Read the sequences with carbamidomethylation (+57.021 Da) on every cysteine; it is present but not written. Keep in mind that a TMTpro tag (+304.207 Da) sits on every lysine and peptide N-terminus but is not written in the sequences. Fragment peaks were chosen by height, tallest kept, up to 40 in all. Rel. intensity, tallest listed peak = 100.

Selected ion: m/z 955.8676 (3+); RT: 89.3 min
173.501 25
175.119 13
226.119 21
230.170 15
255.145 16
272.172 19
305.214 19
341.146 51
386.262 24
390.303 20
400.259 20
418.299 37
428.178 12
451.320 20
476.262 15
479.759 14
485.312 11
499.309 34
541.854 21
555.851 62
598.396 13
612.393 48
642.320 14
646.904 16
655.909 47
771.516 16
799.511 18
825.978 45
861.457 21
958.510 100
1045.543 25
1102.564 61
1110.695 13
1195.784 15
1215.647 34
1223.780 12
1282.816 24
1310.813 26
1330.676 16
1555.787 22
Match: RQPIPTLLSPQDLGSPGGSALGFPR (0.99)
Modifications: only the fixed ones; Calculated mass: 2864.5833 Da; Mass error: -0.8 ppm; Explained intensity: 81%; Bonds covered: 14 of 24; Source protein: SRC kinase signaling inhibitor 1 (Srcin1, A0ABK0LBK2)
Assignments: 175.119 -> y1; 272.172 -> y2; 476.262 -> y4; 861.457 -> y9; 958.510 -> y10; 479.759 -> y10^2; 1045.543 -> y11; 1102.564 -> y12; 1215.647 -> y13; 1330.676 -> y14; 1555.787 -> y16; 799.511 -> b4; 400.259 -> b4^2; 499.309 -> b6^2; 1110.695 -> b7; 555.851 -> b7^2; 1223.780 -> b8; 612.393 -> b8^2; 1310.813 -> b9; 655.909 -> b9^2; 825.978 -> b12^2; 255.145 -> y2-NH3; 646.904 -> b9-H2O^2; 771.516 -> a4; 1195.784 -> a8; 1282.816 -> a9; 226.119 -> internal QP; 341.146 -> internal PQD; 428.178 -> internal SPQD; 305.214 -> tag ion

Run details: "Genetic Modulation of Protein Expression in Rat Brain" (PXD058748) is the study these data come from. The analysed material came from Rattus norvegicus. Experimental condition: material: whole brain. Protein cleavage by trypsin. MS/MS on Orbitrap Fusion, fragmentation by HCD.